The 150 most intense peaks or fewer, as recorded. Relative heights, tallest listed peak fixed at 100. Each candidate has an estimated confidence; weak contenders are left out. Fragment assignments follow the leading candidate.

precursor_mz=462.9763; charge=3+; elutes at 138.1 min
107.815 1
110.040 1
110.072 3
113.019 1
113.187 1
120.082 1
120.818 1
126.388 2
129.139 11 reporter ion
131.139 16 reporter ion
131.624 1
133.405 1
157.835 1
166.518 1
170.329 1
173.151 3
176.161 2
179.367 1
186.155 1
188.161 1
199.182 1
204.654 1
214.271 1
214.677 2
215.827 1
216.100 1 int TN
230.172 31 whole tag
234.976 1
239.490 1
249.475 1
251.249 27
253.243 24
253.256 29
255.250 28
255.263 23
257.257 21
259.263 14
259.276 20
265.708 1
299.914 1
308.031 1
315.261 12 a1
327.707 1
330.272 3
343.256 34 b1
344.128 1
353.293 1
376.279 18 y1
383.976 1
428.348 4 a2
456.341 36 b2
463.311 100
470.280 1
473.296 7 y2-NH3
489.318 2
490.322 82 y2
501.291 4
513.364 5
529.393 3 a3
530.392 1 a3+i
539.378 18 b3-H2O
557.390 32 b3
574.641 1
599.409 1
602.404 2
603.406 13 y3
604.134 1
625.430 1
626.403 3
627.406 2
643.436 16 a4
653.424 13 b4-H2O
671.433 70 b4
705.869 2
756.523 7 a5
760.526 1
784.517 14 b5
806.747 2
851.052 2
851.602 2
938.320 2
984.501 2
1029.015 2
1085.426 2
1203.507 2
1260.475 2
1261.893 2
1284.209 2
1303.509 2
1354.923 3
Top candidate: [+229.1629]-LITNLINK[+229.1629]
Confidence: 0.99
PTMs: a TMT 6/10/11-plex tag on the N-terminus and a TMT 6/10/11-plex tag on K8
Elemental formula: C58[13C]8H117N13[15N]2O16
Monoisotopic mass: 1385.9012 Da
Mass error: +4.2 ppm
Intensity explained: 53%
Backbone bonds with an ion: 7 of 7
Protein match: Vitellogenin domain-containing protein (MGAL_10B076141, A0A8B6HLJ4)
Neutral mass: 1385.907 Da

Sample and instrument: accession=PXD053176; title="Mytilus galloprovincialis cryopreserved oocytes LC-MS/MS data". The sample was obtained from Mytilus galloprovincialis. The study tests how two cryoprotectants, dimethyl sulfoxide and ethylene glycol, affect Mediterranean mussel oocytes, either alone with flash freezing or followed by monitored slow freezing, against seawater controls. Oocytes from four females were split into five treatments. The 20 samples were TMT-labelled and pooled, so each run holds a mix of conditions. Conditions of this sample: material: oocytes; multiplexed conditions: seawater control, DMSO 1.5 M, ethylene glycol 1.5 M, each cryoprotectant with flash freezing or monitored slow freezing; fraction: 8. The sample was digested using trypsin. Analysis was carried out on LTQ Orbitrap Elite.